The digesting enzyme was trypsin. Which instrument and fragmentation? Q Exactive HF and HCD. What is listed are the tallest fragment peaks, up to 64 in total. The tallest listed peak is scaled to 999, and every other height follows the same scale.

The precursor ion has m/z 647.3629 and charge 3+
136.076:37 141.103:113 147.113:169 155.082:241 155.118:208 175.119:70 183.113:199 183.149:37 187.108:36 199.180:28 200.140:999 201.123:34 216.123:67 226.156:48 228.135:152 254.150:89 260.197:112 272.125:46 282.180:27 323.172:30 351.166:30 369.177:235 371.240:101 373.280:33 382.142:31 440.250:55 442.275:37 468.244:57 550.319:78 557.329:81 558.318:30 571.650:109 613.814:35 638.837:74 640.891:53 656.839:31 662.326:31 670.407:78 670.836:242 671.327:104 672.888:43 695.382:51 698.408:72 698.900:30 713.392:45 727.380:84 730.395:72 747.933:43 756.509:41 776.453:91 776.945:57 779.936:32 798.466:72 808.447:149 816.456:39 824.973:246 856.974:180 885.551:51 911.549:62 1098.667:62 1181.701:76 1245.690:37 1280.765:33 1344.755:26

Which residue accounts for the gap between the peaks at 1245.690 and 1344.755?
Between the peaks lies a gap of 99.065, matching valine (V), for which the residue mass is 99.068.

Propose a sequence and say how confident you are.
NIPGVDVM(ox)NVERLNLLK, 99%

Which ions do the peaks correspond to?
y1	147.113
int. PG	155.082
a2	200.140
b2	228.135
int. PGV	254.150
y2	260.197
int. GVD	272.125
int. PGVD	369.177
y3	373.280
int. PGVDV	468.244
y15^3	571.650
y11-64^2	640.891
b12-17^2	662.326
b12^2	670.836
y11^2	672.888
b13^2	727.380
y12^2	730.395
y13-64^2	747.933
y6	756.509
y14-64^2	776.453
y13^2	779.936
y14^2	808.447
y15-64^2	824.973
y15^2	856.974
y7	885.551
y9	1098.667
y10-64	1181.701
y10	1245.690
y11-64	1280.765
y11	1344.755